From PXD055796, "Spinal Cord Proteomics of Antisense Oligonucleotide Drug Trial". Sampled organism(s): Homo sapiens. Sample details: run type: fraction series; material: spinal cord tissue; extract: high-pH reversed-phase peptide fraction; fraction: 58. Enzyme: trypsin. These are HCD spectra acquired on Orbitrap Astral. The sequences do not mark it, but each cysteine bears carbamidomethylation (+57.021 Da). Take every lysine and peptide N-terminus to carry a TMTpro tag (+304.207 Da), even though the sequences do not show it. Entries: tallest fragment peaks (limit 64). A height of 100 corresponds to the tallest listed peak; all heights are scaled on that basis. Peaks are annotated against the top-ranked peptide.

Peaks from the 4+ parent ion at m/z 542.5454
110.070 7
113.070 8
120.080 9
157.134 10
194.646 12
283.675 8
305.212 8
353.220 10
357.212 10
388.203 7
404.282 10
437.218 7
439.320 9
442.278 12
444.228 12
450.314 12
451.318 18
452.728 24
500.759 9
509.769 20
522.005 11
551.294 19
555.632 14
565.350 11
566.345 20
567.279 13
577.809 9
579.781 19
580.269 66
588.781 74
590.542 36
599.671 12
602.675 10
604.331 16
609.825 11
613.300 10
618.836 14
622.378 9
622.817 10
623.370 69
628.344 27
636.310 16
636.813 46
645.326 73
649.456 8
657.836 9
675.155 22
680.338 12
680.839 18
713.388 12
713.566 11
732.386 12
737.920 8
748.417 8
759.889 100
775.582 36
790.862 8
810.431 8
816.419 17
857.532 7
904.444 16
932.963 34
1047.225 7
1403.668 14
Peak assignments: 588.78 is b7^2, 645.33 is b8^2, 623.37 is y3, 580.27 is b7-NH3^2, 636.81 is b8-NH3^2, 628.34 is b3, 452.73 is b5^2, 566.35 is y2, 579.78 is b7-H2O^2, 680.84 is b9^2, 451.32 is y1, 636.31 is b8-H2O^2, 904.44 is b5, 442.28 is b1, 120.08 is immonium F, 305.21 is cleaved tag, 283.68 is y2^2, 388.20 is b4^2, 110.07 is immonium H
Putative peptide: HEGFER[Deamidated]DLAALGDK 0.85 / something else 0.15
Modified residues: citrullination on R6 | Molecular formula: C83[13C]14H153N21[15N]4O30 | Calculated monoisotopic mass: 2166.1566 Da | Mass error: -1.9 ppm | Intensity explained: 45% | Cleavages seen: 10 of 13 | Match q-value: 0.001 | Organism: Homo sapiens | Stretches of unproven order: E2-G3, R6-D7, A10-L11